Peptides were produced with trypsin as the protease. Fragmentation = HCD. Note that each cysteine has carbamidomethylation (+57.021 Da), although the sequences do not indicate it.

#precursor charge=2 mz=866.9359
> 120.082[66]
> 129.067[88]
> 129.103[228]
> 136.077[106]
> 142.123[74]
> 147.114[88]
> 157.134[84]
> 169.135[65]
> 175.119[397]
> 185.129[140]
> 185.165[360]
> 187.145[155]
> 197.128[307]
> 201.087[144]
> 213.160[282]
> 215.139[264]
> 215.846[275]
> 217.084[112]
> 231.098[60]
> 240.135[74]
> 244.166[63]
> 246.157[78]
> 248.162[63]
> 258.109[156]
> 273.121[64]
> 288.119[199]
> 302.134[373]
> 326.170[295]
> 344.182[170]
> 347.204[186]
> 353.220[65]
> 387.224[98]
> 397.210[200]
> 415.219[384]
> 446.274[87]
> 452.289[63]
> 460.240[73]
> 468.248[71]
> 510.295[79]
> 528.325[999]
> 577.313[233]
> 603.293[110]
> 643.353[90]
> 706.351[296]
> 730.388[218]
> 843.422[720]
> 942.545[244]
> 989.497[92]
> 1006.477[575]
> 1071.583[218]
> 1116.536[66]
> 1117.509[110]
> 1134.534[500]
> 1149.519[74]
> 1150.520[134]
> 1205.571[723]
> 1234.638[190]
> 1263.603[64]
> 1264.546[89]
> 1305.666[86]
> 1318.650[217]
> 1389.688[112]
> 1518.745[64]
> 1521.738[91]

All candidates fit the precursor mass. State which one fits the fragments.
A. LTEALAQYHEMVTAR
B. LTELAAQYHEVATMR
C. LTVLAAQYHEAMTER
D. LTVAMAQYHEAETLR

Choice A (LTEALAQYHEMVTAR). b and y ions with a match: 17 for A, 12 for B, 3 for C and 3 for D.

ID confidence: secure
Identified fragments: 175.119 -> y1, 246.157 -> y2, 347.204 -> y3, 446.274 -> y4, 577.313 -> y5, 706.351 -> y6, 843.422 -> y7, 1006.477 -> y8, 1134.534 -> y9, 1205.571 -> y10, 603.293 -> y10^2+, 1318.650 -> y11, 1389.688 -> y12, 1518.745 -> y13, 215.139 -> b2, 344.182 -> b3, 415.219 -> b4, 1116.536 -> y9-18, 1117.509 -> y9-17, 197.128 -> b2-18, 326.170 -> b3-18, 397.210 -> b4-18, 510.295 -> b5-18, 187.145 -> a2, 387.224 -> a4, 157.134 -> int(AL-28), 185.129 -> int(AL), 201.087 -> int(EA), 231.098 -> int(TE), 302.134 -> int(TEA), 136.077 -> imm Y